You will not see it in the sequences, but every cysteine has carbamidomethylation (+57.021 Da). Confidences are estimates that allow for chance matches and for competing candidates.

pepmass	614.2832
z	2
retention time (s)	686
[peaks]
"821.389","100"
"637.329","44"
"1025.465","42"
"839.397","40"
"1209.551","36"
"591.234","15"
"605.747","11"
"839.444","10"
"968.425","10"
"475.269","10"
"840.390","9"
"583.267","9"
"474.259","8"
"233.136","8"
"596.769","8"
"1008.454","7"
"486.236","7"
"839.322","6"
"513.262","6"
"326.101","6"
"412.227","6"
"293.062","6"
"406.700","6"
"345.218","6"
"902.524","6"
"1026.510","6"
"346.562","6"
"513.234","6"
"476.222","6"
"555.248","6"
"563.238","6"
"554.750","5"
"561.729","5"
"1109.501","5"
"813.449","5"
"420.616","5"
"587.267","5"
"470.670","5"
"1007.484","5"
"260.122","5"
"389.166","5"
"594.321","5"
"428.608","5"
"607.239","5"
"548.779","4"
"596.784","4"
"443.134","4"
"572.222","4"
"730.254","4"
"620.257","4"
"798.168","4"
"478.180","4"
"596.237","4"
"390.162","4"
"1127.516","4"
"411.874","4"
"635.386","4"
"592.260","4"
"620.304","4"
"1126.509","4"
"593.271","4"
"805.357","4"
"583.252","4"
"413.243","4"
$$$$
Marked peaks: 345.218: y3+, 474.259: y4+, 637.329: y5+, 839.397: y6+, 968.425: y7+, 1025.465: y8+, 513.234: y8++, 1126.509: y9+, 260.122: b3+, 389.166: b4+, 591.234: b5+, 620.304: y5-NH3+, 821.389: y6-H2O+, 476.222: y7-NH3++, 1008.454: y8-NH3+, 1109.501: y9-NH3+, 554.750: y9-H2O++, 555.248: y9-NH3++, 563.238: a5+, 1127.516: y9+ iso1
Top hit: TTGEW[Oxidation]YEIGR (good, 90%)
Calculated monoisotopic mass: 1226.5568 Da | Precursor mass error: -4.0 ppm | Matched intensity: 54% | Backbone bonds with an ion: 7 of 9 | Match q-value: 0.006 | Residues the ladder does not order: I8-R10

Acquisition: The digestion used trypsin. The measurements used timsTOF Pro as the mass spectrometer and CID for fragmentation.